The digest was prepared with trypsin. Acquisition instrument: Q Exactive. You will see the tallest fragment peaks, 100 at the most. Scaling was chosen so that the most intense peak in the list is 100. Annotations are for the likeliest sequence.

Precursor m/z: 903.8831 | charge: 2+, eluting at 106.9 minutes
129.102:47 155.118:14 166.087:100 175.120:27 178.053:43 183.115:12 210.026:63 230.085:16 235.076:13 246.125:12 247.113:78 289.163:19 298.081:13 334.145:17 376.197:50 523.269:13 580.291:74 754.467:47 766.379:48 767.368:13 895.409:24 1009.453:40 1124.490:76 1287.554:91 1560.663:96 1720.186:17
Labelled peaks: 175.120 y1, 289.163 y2, 376.197 y3, 523.269 y4, 580.291 y5, 766.379 y6, 895.409 y7, 1009.453 y8, 1124.490 y9, 1287.554 y10, 1560.663 y12, 247.113 b2, 334.145 b3, 183.115 b2-CH4SO, 235.076 int. M[Oxidation]S
Ranking: {"VM[Oxidation]SWYDNEWGFSNR": "99%"}
Share of listed intensity explained: 64% | Bond coverage: 12 of 13 | Precursor neutral mass: 1805.752 Da | Residues the ladder does not order: V1-M2